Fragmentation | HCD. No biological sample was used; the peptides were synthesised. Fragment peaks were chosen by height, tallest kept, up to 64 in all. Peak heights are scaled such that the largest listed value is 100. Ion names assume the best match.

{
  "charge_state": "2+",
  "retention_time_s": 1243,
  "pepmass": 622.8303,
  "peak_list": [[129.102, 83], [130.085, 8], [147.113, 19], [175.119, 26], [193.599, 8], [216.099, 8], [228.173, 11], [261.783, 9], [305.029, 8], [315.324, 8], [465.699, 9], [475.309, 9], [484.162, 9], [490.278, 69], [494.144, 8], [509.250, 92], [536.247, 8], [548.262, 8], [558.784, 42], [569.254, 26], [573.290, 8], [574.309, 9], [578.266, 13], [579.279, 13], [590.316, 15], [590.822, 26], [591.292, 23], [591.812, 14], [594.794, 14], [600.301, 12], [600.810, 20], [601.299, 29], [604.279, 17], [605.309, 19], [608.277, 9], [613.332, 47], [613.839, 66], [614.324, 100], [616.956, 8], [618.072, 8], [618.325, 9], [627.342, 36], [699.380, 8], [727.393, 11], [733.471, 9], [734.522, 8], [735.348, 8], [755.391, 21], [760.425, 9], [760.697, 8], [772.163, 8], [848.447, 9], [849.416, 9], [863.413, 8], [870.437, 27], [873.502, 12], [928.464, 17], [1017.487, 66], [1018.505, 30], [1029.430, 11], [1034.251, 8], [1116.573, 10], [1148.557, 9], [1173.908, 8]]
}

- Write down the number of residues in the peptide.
  It contains 10 residues.

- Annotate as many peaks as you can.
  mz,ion
175.119,y1+ +R
490.278,y4+ +PAF
627.342,y5+ +H
870.437,y7+ +NE
1017.487,y8+ +F
509.250,y8++
1116.573,y9+ +V
558.784,y9++
228.173,b2+ +KV
618.325,b5+ +FNE
755.391,b6+ +H
601.299,b5-NH3+
727.393,a6+
614.324,precursor-NH3++

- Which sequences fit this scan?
  KVFNEHPAFR, 0.99

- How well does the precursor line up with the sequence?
  Since the calculated m/z is 622.8304, the error works out to -0.1 ppm.